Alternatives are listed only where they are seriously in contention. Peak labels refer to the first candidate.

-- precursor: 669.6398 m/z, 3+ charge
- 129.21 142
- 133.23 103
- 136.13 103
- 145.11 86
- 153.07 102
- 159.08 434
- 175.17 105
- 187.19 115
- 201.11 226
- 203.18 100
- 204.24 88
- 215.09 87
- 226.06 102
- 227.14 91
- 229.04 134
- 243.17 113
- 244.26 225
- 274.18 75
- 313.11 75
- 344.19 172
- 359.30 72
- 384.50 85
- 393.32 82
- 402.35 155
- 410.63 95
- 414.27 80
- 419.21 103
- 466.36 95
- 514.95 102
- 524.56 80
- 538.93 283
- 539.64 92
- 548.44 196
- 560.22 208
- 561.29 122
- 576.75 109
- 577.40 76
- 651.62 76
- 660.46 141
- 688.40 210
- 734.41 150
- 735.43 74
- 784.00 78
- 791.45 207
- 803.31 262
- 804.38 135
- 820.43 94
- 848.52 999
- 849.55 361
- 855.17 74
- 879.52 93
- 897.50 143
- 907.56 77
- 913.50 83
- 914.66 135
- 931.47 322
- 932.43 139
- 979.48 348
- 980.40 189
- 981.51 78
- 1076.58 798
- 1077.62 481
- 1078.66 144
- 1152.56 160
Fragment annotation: 159.08 (imm. W), 175.17 (y1), 243.17 (b2), 344.19 (b3), 402.35 (b7++ or y3-NH3), 414.27 (b4-NH3), 419.21 (y3), 466.36 (b8++), 514.95 (b9++), 538.93 (y9++), 548.44 (y4), 560.22 (b5), 660.46 (y11++), 688.40 (b6), 734.41 (y5), 735.43 (y5 iso1), 791.45 (y6), 803.31 (b7), 804.38 (b7 iso1), 848.52 (y7), 849.55 (y7 iso1), 913.50 (b8-H2O), 931.47 (b8), 932.43 (b8 iso1), 979.48 (y8), 980.40 (y8 iso1), 1076.58 (y9), 1077.62 (y9 iso1)
Best match: KNTSEQDQPMGGWEMIR (very strong)
Mods: none
Elemental formula: C83H131N25O29S2
Theoretical neutral mass: 2005.8986 Da
Error: -0.5 ppm
Share of listed intensity explained: 65%
Backbone bonds with an ion: 13 of 16
Protein match: Lamin-B1 (LMNB1, P20700)
Position in protein: 457-473
Cleavage: one end was not made by the enzyme
Order not fixed by the main ion series: K1-N2, S4-E5, M15-I16

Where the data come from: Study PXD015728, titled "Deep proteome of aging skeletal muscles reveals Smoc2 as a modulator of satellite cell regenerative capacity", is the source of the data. Sample species: Homo sapiens. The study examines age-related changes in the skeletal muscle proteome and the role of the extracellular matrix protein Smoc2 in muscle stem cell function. Proteins were cut into peptides with trypsin. Source instrument: Orbitrap Fusion Lumos. Fragment tolerance: 0.5 m/z.